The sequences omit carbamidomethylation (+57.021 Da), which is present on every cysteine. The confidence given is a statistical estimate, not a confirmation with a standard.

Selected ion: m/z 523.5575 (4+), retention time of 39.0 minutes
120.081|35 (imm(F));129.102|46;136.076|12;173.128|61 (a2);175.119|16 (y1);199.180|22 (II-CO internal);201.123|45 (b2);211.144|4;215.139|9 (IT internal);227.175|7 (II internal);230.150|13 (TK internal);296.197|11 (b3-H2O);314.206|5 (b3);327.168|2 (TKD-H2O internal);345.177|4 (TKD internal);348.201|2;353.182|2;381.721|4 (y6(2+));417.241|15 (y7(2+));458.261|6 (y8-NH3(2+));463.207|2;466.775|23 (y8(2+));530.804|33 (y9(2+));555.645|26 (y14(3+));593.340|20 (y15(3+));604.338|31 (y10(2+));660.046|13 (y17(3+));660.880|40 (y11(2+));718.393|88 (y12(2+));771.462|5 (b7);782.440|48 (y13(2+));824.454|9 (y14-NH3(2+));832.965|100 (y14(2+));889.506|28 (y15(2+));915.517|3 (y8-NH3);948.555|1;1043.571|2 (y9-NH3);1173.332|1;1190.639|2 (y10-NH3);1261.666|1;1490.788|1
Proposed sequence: LSIITKDLFQVAFNRVAR 99%
PTMs: none
Precursor error: +0.4 ppm
Intensity explained: 91%
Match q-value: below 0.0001
Taxon: Homo sapiens
Measured neutral mass: 2090.201 Da
Order not shown by the fragments: F13-A17

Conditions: The sample comes from Homo sapiens. Digestion enzyme: trypsin. Acquired with HCD fragmentation.